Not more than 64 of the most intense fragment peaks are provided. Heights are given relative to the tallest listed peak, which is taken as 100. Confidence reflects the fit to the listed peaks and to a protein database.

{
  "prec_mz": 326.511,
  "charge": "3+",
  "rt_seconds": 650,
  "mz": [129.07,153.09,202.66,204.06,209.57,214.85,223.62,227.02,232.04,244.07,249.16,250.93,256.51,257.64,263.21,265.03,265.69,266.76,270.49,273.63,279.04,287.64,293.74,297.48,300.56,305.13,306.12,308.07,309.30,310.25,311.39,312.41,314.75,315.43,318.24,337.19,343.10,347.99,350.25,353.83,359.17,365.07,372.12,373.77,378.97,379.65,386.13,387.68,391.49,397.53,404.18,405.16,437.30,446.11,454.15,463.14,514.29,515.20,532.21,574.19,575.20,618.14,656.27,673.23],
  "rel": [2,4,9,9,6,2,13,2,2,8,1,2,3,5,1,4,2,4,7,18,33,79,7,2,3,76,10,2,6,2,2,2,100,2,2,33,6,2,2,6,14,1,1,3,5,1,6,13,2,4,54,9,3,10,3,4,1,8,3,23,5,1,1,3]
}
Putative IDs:
- SRVCQVTGK: very strong, 99%
Modifications: none
Theoretical neutral mass: 976.5124 Da
Intensity explained: 63%
Bonds covered: 6 of 8
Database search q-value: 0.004
Fragment assignments: b5²⁺ 287.64, y3 305.13, y4 404.18, b5-H2O²⁺ or b5-NH3²⁺ 279.04, b6²⁺ 337.19, b5 574.19, y7-NH3²⁺ or y7-H2O²⁺ 359.17, b7²⁺ 387.68, b4²⁺ 223.62, b4 446.11, y4²⁺ 202.66, y4 isotope 405.16, y2 204.06, b2 244.07, y5-NH3 515.20, b3 343.10, y4-H2O 386.13, b5 isotope 575.20, y5²⁺ 266.76, b6 673.23, y5 532.21, b2-NH3 227.02

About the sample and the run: The study builds a tRNA array method to express all 21 tRNAs from one polycistronic DNA template in a reconstituted cell-free transcription/translation system (PURE system), allowing genetic code reassignment. Nanoluc with five Leu CUU codons changed to ACG was translated with either tRNA-Thr(CGU) or tRNA-Leu(CGU), and LC-MS/MS checked which amino acid was incorporated at the ACG codons. Nanoluc translated in vitro in the PURE system with tRNA array templates; protein digested and peptides analysed by LC-MS/MS on an LTQ Orbitrap Velos. The sample: material: in vitro translated Nanoluc protein. enzyme=trypsin. Acquisition details: instrument LTQ Orbitrap Velos, fragmentation CID. Low-resolution MS/MS; allow 0.5 m/z on fragment masses.